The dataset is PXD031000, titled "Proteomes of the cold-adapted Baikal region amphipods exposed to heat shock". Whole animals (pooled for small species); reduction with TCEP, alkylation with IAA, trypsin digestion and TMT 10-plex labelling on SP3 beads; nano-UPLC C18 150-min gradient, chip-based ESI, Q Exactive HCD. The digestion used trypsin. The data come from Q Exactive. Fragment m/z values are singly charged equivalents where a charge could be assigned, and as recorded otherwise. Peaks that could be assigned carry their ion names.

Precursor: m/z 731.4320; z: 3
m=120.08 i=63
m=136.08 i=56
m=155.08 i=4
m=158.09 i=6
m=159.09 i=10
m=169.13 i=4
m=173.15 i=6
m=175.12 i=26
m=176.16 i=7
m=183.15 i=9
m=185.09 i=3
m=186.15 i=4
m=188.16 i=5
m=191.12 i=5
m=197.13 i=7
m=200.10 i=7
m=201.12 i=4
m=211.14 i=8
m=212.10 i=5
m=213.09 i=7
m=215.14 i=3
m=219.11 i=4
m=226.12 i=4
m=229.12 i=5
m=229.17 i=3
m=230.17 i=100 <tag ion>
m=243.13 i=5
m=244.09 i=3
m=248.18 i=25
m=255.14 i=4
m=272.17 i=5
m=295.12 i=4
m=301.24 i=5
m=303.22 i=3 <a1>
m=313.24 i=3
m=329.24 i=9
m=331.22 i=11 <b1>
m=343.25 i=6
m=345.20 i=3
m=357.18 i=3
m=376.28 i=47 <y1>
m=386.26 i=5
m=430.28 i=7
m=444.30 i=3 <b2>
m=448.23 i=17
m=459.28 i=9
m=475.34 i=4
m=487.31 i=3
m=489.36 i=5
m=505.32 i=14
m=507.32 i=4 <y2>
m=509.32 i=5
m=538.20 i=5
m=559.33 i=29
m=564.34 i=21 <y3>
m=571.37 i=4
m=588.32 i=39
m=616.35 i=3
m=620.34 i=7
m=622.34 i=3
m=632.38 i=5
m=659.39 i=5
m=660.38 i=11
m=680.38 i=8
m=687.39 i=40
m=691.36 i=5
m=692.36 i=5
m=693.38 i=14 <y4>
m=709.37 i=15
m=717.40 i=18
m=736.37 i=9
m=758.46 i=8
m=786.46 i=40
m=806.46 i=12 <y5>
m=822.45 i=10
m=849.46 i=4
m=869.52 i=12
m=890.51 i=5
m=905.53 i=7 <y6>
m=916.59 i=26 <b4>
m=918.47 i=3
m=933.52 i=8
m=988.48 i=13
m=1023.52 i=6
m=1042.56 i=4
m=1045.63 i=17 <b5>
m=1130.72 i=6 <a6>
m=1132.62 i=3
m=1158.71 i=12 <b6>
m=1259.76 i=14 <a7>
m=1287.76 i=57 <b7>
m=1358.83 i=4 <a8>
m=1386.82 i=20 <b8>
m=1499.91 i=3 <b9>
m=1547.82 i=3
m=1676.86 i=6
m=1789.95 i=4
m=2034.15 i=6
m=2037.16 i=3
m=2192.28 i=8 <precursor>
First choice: [TMT6plex]-TLK[TMT6plex]DELEVIEGMK[TMT6plex] (confidence 0.98)
PTMs: a TMT 6/10/11-plex tag on the N-terminus, a TMT 6/10/11-plex tag on K3 and a TMT 6/10/11-plex tag on K13; Molecular formula: C89[13C]12H173N18[15N]3O29S; Mass error: -0.0 ppm; Intensity explained: 34%; Cleavages seen: 11 of 12; Observed mass: 2191.274 Da; Order not fixed by the main ion series: K3-D4